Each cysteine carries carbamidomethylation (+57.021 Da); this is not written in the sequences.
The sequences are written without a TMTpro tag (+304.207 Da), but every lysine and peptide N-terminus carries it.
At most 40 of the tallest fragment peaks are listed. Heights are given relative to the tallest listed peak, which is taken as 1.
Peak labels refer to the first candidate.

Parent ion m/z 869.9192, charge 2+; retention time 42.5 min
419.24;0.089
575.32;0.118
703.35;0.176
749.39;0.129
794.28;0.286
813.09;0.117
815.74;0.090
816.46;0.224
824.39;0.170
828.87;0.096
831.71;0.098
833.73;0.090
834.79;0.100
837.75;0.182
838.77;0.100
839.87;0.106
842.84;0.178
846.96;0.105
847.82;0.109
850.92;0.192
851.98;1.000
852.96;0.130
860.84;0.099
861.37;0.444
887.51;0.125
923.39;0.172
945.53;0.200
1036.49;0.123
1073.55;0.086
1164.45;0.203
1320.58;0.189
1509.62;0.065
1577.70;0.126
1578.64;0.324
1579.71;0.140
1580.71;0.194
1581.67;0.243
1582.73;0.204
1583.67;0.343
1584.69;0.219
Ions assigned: 794.28 y6, 923.39 y7 +E, 1036.49 y8 +I, 1164.45 y9 +Q, 1320.58 y11 +GV, 419.24 b1 +N, 575.32 b3 +GV, 703.35 b4 +Q, 816.46 b5 +I, 945.53 b6 +E, 1073.55 b7 +Q, 861.37 precursor-H2O++
Match: NGVQIEQCNGCR (prob. 0.99)
Modifications: only the fixed ones
Molecular formula: C62[13C]7H116N22[15N]2O24S2
Calculated monoisotopic mass: 1737.8211 Da
Precursor error: +1.6 ppm
From protein: Transcription factor zinc-finger domain-containing protein (KY5_1333c, A0A291Q3P8)
Measured neutral mass: 1737.824 Da

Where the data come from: This one is from Streptomyces formicae. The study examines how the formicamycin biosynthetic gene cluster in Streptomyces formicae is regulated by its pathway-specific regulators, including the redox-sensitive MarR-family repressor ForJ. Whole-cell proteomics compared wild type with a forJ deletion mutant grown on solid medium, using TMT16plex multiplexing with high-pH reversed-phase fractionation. Conditions of this sample: material: whole-cell biomass; medium: SFM agar; time: 5 days growth. Digestion of the proteins employed trypsin. Acquisition: CID on Orbitrap Eclipse. Fragment masses are of low resolution, good to about 0.5 m/z.